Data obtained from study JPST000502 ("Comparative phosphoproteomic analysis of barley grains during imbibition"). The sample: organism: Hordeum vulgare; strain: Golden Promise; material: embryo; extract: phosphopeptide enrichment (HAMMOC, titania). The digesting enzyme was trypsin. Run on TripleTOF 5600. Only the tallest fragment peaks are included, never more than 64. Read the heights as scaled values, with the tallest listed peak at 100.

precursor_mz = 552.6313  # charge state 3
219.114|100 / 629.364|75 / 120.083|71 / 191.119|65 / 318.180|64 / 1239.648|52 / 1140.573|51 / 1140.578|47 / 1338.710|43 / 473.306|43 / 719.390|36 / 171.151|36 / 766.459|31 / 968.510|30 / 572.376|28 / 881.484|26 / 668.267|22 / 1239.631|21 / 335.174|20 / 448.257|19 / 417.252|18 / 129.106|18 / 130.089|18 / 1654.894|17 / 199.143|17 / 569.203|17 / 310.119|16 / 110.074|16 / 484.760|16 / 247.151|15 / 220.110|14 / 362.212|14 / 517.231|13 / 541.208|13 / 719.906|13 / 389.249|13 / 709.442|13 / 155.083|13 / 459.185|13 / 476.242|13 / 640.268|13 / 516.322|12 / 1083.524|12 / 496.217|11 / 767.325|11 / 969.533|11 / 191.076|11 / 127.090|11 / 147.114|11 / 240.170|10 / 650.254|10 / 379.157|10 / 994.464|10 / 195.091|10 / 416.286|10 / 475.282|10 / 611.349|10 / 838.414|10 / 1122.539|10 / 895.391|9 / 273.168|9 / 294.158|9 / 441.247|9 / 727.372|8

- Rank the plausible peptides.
    AFVVVGDSN(+0.98)GHVGLGVK: very high, 99%

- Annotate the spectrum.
  110.07,imm. H
120.08,imm. F
130.09,y1-NH3
147.11,y1
171.15,internal VV-CO
191.12,a2
199.14,internal VV
219.11,b2
294.16,internal GHV
318.18,b3
416.29,y4
417.25,b4
441.25,y9²⁺
473.31,y5
476.24,y10-NH3²⁺
484.76,y10²⁺
516.32,b5
572.38,y6
709.44,y7
719.39,y15²⁺
766.46,y8
881.48,y9
968.51,y10
1083.52,y11
1122.54,y12-H2O
1140.57,y12
1239.63,y13
1338.71,y14

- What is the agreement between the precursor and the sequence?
  m/z calculated: 552.6299. Resulting error: +2.5 ppm.

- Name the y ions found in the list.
  y1, y4, y5, y6, y7, y8, y9, y10, y11, y12, y13, y14 and y15.